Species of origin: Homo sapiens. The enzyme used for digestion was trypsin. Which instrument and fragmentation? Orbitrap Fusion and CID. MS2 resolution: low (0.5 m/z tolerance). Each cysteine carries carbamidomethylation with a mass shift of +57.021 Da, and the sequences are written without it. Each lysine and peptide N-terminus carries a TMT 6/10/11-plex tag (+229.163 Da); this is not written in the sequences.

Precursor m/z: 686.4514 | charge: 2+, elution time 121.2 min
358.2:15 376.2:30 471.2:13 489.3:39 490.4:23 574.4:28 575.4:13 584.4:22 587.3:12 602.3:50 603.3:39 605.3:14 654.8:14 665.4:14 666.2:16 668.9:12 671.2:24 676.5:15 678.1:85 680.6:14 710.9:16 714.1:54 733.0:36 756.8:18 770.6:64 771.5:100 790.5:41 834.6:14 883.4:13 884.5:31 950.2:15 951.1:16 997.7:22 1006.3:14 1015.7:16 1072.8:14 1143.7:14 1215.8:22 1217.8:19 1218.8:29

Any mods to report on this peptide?
No, none.

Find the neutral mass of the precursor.
1370.888 Da, obtained as 2 × (m/z − 1.00728).

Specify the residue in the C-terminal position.
Lysine (K)

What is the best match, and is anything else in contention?
ATSIPAILK
Chance of being right: 95%

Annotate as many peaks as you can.
358.2 y1-H2O+; 376.2 y1+; 471.2 b3-H2O+ or y2-H2O+; 489.3 y2+ or b3+; 574.4 a4+; 584.4 b4-H2O+ or y3-H2O+; 602.3 b4+ or y3+; 770.6 y5+; 883.4 b7+ or y6+